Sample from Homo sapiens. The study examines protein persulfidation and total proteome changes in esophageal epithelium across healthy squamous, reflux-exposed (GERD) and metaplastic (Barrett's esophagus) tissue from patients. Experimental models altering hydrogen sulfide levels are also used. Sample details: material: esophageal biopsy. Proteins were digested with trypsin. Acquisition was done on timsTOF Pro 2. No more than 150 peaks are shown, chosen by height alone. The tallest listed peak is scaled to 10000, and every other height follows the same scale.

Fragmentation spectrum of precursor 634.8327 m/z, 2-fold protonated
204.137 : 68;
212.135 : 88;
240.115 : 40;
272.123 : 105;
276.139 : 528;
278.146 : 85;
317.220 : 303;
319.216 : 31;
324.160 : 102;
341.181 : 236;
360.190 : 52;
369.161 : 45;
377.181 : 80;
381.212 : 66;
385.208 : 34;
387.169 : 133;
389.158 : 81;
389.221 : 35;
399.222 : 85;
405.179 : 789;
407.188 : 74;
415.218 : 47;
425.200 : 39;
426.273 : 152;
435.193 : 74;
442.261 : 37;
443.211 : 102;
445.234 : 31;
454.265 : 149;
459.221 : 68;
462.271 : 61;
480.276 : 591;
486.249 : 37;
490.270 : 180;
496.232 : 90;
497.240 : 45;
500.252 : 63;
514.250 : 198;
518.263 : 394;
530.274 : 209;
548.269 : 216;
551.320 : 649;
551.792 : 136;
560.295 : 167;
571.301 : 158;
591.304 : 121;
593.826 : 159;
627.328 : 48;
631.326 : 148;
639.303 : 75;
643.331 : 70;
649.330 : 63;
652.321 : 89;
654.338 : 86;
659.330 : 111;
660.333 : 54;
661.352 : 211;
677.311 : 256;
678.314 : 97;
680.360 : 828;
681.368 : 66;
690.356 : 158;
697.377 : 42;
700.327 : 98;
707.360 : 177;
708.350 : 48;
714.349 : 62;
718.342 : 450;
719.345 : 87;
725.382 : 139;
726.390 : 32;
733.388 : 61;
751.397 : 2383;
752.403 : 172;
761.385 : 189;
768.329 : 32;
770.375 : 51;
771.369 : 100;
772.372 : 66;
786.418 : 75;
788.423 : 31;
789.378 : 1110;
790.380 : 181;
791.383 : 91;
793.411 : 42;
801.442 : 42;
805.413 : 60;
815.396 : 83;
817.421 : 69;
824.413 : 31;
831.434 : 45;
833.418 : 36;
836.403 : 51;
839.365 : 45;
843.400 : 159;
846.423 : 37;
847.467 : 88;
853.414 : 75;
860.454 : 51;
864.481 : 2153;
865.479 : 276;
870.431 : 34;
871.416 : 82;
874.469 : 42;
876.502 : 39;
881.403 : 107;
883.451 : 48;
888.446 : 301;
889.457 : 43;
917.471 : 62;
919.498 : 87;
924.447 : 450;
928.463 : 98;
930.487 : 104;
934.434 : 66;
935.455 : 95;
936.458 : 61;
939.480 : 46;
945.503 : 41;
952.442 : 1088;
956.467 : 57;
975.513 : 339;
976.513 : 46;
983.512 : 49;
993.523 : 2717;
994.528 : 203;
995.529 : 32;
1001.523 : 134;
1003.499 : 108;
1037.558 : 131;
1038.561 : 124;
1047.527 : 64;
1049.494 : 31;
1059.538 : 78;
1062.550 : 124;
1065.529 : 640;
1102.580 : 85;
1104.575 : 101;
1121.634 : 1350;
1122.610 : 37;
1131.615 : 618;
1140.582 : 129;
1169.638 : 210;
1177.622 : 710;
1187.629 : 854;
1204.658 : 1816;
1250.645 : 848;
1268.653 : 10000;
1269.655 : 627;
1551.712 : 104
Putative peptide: M[+15.9949]KEIAEAYLGK
Certainty: firm, 99%
Other possibilities: none found
Molecular formula: C56H93N13O18S | Mass error: +2.1 ppm | Intensity explained: 67% | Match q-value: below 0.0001 | Protein match: Heat shock cognate 71 kDa protein (HSPA8, P11142) | Organism: Homo sapiens
Marked peaks: 272.12 = int(AEA); 276.14 = b2; 317.22 = y3; 341.18 = b3-CH4SO; 377.18 = a3; 385.21 = int(IAEA); 387.17 = b3-H2O; 405.18 = b3; 443.21 = int(EIAE); 454.27 = b4-CH4SO; 462.27 = y4-H2O; 480.28 = y4; 490.27 = a4; 500.25 = b4-H2O; 518.26 = b4; 551.32 = y5; 680.36 = y6; 681.37 = y6 13C; 700.33 = b6-H2O; 718.34 = b6; 719.35 = b6 13C; 725.38 = b7-CH4SO; 726.39 = b7-CH4SO 13C; 733.39 = y7-H2O; 751.40 = y7; 752.40 = y7 13C; 761.39 = a7; 771.37 = b7-H2O; 772.37 = b7-H2O 13C; 789.38 = b7; 790.38 = b7 13C; 791.38 = b7 13C2; 864.48 = y8; 865.48 = y8 13C; 888.45 = b8-CH4SO; 889.46 = b8-CH4SO 13C; 924.45 = a8; 934.43 = b8-H2O; 952.44 = b8; 975.51 = y9-H2O; 976.51 = y9-H2O 13C; 993.52 = y9; 994.53 = y9 13C; 995.53 = y9 13C2; 1001.52 = b9-CH4SO; 1065.53 = b9; 1268.65 = precursor; 1269.66 = precursor 13C